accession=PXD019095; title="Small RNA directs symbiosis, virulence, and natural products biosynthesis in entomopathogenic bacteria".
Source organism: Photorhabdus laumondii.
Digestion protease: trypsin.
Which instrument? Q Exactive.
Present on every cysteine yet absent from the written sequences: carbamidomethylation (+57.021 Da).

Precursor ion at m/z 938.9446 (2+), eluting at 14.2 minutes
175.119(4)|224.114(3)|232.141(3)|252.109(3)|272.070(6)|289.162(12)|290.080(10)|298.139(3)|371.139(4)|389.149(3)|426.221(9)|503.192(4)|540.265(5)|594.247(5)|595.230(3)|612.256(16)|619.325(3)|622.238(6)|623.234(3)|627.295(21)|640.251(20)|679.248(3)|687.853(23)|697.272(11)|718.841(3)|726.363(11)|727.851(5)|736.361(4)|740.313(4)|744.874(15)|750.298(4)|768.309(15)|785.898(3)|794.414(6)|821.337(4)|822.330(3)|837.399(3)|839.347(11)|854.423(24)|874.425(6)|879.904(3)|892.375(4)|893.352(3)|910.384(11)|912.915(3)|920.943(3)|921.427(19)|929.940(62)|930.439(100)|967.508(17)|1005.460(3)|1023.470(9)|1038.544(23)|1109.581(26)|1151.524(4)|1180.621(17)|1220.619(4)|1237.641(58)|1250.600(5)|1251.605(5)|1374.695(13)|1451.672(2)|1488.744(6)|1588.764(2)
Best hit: ECVNHGAAAIQVSNHGGR
Confidence: 0.99
Formula: C75H121N29O26S | Calculated monoisotopic mass: 1875.8758 Da | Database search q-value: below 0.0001 | Protein match: Uncharacterized protein (GPY51_18325, A0A6L9JPH8) | Protein positions: 279-296 | Observed mass: 1875.875 Da
Identified fragments:
  175.119 y1
  224.114 int(NH-CO)
  232.141 y2
  252.109 int(NH)
  272.070 b2-H2O
  289.162 y3
  290.080 b2
  371.139 b3-H2O
  389.149 b3
  426.221 y4
  503.192 b4
  540.265 y5
  612.256 a5
  619.325 y13^2
  622.238 b5-H2O
  623.234 b5-H2O+i
  627.295 y6
  640.251 b5
  687.853 y14^2
  697.272 b6
  726.363 y7
  736.361 y15-NH3^2
  740.313 a7
  744.874 y15^2
  750.298 b7-H2O
  768.309 b7
  785.898 y16-NH3^2
  794.414 y16^2
  821.337 b8-H2O
  822.330 b8-H2O+i
  837.399 y8-NH3
  839.347 b8
  854.423 y8
  874.425 y17^2
  892.375 b9-H2O
  893.352 b9-NH3
  910.384 b9
  929.940 p-H2O^2
  930.439 p-NH3^2
  967.508 y9
  1005.460 b10-H2O
  1023.470 b10
  1038.544 y10
  1109.581 y11
  1151.524 b11
  1180.621 y12
  1220.619 y13-NH3
  1237.641 y13
  1250.600 b12
  1251.605 b12+i
  1374.695 y14
  1451.672 b14
  1488.744 y15